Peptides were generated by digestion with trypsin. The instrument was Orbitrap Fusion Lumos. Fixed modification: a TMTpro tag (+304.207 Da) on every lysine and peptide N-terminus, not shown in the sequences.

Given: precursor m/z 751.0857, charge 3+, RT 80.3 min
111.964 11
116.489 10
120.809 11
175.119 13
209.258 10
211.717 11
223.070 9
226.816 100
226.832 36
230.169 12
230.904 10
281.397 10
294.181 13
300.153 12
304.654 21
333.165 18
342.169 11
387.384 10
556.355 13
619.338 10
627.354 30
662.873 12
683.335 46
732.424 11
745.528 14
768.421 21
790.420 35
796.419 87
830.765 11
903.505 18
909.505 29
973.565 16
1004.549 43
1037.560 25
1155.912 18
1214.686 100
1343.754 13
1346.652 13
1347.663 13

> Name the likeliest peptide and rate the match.
- SM(+15.99)SGIIQPLTIYGPQGIR: high, 99%

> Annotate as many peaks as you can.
[(175.119, "y1 +R"), (627.354, "y6"), (790.420, "y7 +Y"), (903.505, "y8 +I"), (1004.549, "y9 +T"), (1214.686, "y11 +PL"), (683.335, "b4"), (796.419, "b5 +I"), (909.505, "b6 +I"), (1037.560, "b7 +Q"), (662.873, "y12-H2O 2+"), (619.338, "b4-CH4SO"), (732.424, "b5-CH4SO"), (973.565, "b7-CH4SO"), (768.421, "a5")]